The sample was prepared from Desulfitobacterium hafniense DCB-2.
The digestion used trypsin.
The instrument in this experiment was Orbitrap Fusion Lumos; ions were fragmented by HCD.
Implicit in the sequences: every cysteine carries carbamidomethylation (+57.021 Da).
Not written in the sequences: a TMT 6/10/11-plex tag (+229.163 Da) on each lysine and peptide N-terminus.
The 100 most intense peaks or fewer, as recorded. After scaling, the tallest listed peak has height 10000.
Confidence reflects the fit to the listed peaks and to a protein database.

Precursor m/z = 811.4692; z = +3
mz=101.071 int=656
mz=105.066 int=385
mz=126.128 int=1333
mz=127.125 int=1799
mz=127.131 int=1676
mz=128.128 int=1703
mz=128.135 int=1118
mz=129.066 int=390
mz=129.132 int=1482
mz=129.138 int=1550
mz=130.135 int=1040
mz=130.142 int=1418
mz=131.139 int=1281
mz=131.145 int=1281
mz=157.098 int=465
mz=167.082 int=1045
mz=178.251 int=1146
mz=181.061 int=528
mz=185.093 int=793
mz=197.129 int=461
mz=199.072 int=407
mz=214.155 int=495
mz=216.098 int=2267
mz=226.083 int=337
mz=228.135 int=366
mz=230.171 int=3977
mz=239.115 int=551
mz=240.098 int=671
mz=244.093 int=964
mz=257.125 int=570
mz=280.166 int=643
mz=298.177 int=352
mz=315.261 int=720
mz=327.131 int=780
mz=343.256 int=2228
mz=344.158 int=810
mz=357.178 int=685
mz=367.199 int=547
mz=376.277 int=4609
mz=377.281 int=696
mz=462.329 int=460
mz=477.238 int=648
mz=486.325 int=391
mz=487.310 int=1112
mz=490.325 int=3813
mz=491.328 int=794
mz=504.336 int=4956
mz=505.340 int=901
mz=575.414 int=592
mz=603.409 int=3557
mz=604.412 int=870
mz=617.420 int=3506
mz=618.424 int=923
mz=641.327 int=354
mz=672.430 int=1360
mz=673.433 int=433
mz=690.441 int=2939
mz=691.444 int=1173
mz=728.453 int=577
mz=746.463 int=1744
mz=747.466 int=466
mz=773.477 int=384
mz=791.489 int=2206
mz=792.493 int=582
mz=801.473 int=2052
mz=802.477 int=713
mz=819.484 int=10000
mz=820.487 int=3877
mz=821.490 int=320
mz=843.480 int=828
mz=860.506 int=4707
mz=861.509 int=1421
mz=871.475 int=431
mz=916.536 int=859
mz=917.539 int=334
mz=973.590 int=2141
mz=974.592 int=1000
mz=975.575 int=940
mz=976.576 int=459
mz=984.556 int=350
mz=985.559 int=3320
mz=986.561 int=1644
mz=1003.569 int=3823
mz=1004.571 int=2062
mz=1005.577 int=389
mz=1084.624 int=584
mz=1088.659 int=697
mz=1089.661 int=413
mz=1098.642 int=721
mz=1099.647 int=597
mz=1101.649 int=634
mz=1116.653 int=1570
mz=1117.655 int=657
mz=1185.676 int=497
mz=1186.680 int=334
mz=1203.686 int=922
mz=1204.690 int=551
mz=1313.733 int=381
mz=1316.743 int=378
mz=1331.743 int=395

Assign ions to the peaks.
* 376.277 = y1
* 504.336 = y2
* 617.420 = y3
* 746.463 = y4
* 860.506 = y5
* 973.590 = y6
* 1101.649 = y7
* 1316.743 = y9
* 343.256 = b1
* 490.325 = b2
* 603.409 = b3
* 690.441 = b4
* 819.484 = b5
* 916.536 = b6
* 1003.569 = b7
* 1116.653 = b8
* 1203.686 = b9
* 1331.743 = b10
* 486.325 = y2-H2O
* 487.310 = y2-NH3
* 728.453 = y4-H2O
* 843.480 = y5-NH3
* 1084.624 = y7-NH3
* 672.430 = b4-H2O
* 801.473 = b5-H2O
* 985.559 = b7-H2O
* 1098.642 = b8-H2O
* 1185.676 = b9-H2O
* 1313.733 = b10-H2O
* 315.261 = a1
* 462.329 = a2
* 575.414 = a3
* 791.489 = a5
* 975.575 = a7
* 1088.659 = a8
* 157.098 = int PS-CO
* 167.082 = int PS-H2O
* 185.093 = int PS
* 216.098 = int SQ
* 226.083 = int NE-H2O
* 228.135 = int IN
* 244.093 = int NE
* 257.125 = int QQ
* 280.166 = int PSI-H2O
* 298.177 = int PSI
* 344.158 = int SQQ
* 357.178 = int INE
* 477.238 = int FISE
* 641.327 = int PSISQQ
* 101.071 = immonium Q
* 230.171 = tag ion
* 126.128 = reporter ion
* 127.125 = reporter ion
* 127.131 = reporter ion
* 128.128 = reporter ion
* 128.135 = reporter ion
* 129.132 = reporter ion
* 129.138 = reporter ion
* 130.135 = reporter ion
* 130.142 = reporter ion
* 131.139 = reporter ion
* 131.145 = reporter ion
* 377.281 = y1 13C
* 491.328 = b2 13C
* 505.340 = y2 13C
* 604.412 = b3 13C
* 618.424 = y3 13C
* 673.433 = b4-H2O 13C
* 691.444 = b4 13C
* 747.466 = y4 13C
* 792.493 = a5 13C
* 802.477 = b5-H2O 13C
* 820.487 = b5 13C
* 821.490 = b5 13C2
* 861.509 = y5 13C
* 917.539 = b6 13C
* 974.592 = y6 13C
* 976.576 = a7 13C
* 986.561 = b7-H2O 13C
* 1004.571 = b7 13C
* 1005.577 = b7 13C2
* 1089.661 = a8 13C
* 1099.647 = b8-H2O 13C
* 1117.655 = b8 13C
* 1186.680 = b9-H2O 13C
* 1204.690 = b9 13C

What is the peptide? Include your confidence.
LFISEPSISQQINELQK
Posterior probability: 99%

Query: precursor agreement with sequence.
Expected m/z 811.4649; deviation +5.3 ppm.

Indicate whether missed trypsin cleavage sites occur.
No missed sites.

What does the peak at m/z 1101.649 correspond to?
Assignment for m/z 1101.649: y7, i.e. the last 7 residues (QINELQK), charge 1+.